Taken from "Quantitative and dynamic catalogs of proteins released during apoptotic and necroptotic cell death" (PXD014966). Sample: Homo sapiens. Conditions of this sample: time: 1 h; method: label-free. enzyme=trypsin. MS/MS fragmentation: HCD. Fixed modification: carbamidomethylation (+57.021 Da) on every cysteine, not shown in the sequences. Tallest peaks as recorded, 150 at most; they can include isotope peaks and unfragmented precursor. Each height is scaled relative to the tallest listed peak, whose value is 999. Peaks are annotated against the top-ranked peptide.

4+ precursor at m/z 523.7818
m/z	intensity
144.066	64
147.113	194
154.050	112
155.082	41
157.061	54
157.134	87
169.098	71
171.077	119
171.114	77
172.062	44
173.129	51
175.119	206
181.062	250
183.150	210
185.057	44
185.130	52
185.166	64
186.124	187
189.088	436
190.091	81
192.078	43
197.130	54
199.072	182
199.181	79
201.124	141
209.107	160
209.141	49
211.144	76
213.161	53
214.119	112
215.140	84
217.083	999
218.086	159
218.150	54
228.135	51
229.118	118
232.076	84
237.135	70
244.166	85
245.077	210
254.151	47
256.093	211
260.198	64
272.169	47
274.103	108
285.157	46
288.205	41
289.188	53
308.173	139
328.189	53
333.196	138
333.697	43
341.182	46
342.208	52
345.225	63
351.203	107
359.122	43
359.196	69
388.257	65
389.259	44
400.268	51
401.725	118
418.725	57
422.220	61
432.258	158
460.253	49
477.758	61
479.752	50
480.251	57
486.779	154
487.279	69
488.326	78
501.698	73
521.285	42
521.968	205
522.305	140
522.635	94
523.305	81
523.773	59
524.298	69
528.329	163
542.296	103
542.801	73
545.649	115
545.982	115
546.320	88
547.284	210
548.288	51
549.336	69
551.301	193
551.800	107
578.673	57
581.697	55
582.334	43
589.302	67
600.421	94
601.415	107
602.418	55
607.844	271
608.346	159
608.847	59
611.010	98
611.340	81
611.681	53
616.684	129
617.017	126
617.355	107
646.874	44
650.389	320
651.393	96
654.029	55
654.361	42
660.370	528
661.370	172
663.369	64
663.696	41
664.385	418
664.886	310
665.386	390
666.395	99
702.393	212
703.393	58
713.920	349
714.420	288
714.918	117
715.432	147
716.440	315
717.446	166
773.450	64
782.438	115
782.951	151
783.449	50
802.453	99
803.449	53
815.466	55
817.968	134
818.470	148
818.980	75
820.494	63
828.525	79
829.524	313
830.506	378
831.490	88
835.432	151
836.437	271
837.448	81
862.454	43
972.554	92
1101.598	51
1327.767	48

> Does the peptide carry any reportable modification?
No, there is none to report.

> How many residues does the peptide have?
18 residues long.

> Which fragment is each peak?
  147.113 y1 +K
  244.166 y2 +P
  400.268 y3 +R
  528.329 y4 +Q
  333.196 y5^2 +H
  802.453 y6 +H
  401.725 y6^2
  972.554 y8 +GL
  486.779 y8^2
  1101.598 y9 +E
  551.301 y9^2
  607.844 y10^2 +L
  1327.767 y11 +L
  664.385 y11^2
  713.920 y12^2 +V
  521.968 y13^3 +H
  817.968 y14^2 +A
  545.649 y14^3
  578.673 y15^3 +V
  616.684 y16^3 +N
  245.077 b2 +DE
  359.122 b3 +N
  589.302 b11^2
  542.296 y9-18^2
  773.450 y13-18^2
  217.083 a2
  285.157 internal NVA
  308.173 internal VAH
  218.086 a2 M+1
  333.697 y5^2 M+1
  487.279 y8^2 M+1
  522.305 y13^3 M+1
  522.635 y13^3 M+2
  542.801 y9-18^2 M+1
  545.982 y14^3 M+1
  546.320 y14^3 M+2
  551.800 y9^2 M+1
  608.346 y10^2 M+1
  608.847 y10^2 M+2
  617.017 y16^3 M+1
  617.355 y16^3 M+2
  664.886 y11^2 M+1
  665.386 y11^2 M+2
  714.420 y12^2 M+1
  714.918 y12^2 M+2
  803.449 y6 M+1
  818.470 y14^2 M+1

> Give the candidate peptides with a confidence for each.
DENVAHVLLEGLHHQRPK
Conf.: near certain